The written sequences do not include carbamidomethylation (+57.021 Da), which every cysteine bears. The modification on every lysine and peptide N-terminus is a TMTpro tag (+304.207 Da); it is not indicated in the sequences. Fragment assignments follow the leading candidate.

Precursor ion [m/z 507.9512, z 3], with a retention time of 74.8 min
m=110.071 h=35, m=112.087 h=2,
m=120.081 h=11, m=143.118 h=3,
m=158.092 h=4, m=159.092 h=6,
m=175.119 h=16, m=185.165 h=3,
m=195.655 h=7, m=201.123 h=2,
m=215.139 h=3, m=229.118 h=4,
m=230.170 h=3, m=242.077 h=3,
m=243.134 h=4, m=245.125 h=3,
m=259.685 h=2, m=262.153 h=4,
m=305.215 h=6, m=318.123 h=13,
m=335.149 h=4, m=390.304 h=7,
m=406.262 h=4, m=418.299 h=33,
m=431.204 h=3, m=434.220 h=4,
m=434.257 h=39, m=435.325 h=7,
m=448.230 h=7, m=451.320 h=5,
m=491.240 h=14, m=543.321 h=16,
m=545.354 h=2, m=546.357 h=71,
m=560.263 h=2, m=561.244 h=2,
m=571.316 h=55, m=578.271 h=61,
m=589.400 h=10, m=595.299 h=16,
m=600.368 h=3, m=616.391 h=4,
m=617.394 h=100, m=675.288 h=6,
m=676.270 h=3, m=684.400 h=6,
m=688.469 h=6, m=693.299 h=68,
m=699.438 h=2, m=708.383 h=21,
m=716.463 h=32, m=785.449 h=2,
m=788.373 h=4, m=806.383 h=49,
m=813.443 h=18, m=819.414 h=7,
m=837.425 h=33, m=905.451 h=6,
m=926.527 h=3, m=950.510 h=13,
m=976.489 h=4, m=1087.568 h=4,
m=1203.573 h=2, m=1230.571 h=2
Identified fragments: y1+ = 175.119, y2+ = 335.149, y3+ = 434.220, y4+ = 491.240, y5+ = 578.271, y6+ = 693.299, y7+ = 806.383, y8+ = 905.451, y9+ = 976.489, b1+ = 418.299, b2+ = 546.357, b3+ = 617.394, b4+ = 716.463, y1-NH3+ = 158.092, y2-NH3+ = 318.123, y5-H2O+ = 560.263, y5-NH3+ = 561.244, y6-H2O+ = 675.288, y6-NH3+ = 676.270, y7-H2O+ = 788.373, b3-NH3+ = 600.368, b4-NH3+ = 699.438, a1+ = 390.304, a3+ = 589.400, a4+ = 688.469, ID-CO internal = 201.123, ID internal = 229.118, immonium R-NH3 = 112.087, intact tag = 305.215
Proposed sequence: IQAVIDSGVCR [99%]
Modifications: only the fixed ones
Chemical formula: C58[13C]7H113N17[15N]2O20S
Matched intensity: 60%
Bond coverage: 10 of 10
Source protein: Importin subunit alpha (Kpna6, Q3KR98)
Measured neutral mass: 1520.832 Da
Residues the ladder does not order: none
Probable second peptide in the scan: EHLELFWSR (3+), giving y2+ = 262.153, y3+ = 448.230, b2+ = 571.316, y4+ = 595.299, b3+ = 684.400, y5+ = 708.383, b4+ = 813.443, y6+ = 837.425, b5+ = 926.527, y7+ = 950.510, y8+ = 1087.568

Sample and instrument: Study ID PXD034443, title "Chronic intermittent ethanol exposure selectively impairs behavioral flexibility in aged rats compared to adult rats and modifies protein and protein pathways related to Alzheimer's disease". The origin of the sample is Rattus norvegicus. The sample: material: hippocampus; time: young adult (8 weeks old at start); tmt mix: ethanol gavage and water gavage rats; fraction: 6. Digestion protease: trypsin. Mass spectrometer: Q Exactive HF.